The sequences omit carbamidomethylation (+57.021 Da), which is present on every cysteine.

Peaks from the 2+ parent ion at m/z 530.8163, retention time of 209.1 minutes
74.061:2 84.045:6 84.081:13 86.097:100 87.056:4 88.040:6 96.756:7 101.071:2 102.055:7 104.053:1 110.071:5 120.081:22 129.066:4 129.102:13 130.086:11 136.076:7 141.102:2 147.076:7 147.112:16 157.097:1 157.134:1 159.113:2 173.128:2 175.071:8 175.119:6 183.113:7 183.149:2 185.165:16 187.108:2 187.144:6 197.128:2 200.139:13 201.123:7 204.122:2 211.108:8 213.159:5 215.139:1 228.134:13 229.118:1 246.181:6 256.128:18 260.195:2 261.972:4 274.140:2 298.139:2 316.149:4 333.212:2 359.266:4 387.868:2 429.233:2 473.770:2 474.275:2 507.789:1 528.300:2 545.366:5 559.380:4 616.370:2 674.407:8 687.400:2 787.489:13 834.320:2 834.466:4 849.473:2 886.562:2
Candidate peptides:
1. SSVIDSILVK | near certain, 99%
PTMs: none; Calculated monoisotopic mass: 1059.6176 Da; Explained intensity: 64%; Bonds covered: 7 of 9; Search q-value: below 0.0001; From protein: Uncharacterized protein (TRIADDRAFT_59415, B3S505); Position in protein: 166-175; Measured neutral mass: 1059.618 Da; Order taken from the database: S6-I7
Fragment ions:
74.061 2 none
84.045 6 none
84.081 13 imm(K-NH3)
86.097 100 imm(L/I)
87.056 4 none
88.040 6 imm(D)
96.756 7 none
101.071 2 none
102.055 7 none
104.053 1 none
110.071 5 none
120.081 22 none
129.066 4 none
129.102 13 y(1)-H2O
130.086 11 y(1)-NH3
136.076 7 none
141.102 2 none
147.076 7 a(2)
147.112 16 y(1)
157.097 1 none
157.134 1 none
159.113 2 internal-SV-CO
173.128 2 internal-SI-CO
175.071 8 b(2)
175.119 6 none
183.113 7 internal-SI-H2O
183.149 2 none
185.165 16 internal-VI-CO
187.108 2 internal-SV
187.144 6 none
197.128 2 none
200.139 13 none
201.123 7 internal-SI
204.122 2 none
211.108 8 none
213.159 5 internal-VI
215.139 1 none
228.134 13 none
229.118 1 internal-ID
246.181 6 y(2)
256.128 18 b(3)-H2O
260.195 2 none
261.972 4 none
274.140 2 b(3)
298.139 2 internal-IDS-H2O
316.149 4 internal-IDS
333.212 2 none
359.266 4 y(3)
387.868 2 none
429.233 2 internal-IDSI
473.770 2 none
474.275 2 none
507.789 1 none
528.300 2 none
545.366 5 none
559.380 4 y(5)
616.370 2 none
674.407 8 y(6)
687.400 2 none
787.489 13 y(7)
834.320 2 none
834.466 4 none
849.473 2 none
886.562 2 y(8)

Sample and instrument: Organism of origin: Trichoplax sp. H2. Experimental condition: material: whole animals. The proteins were cleaved with trypsin. Recorded with HCD fragmentation (instrument: Q Exactive).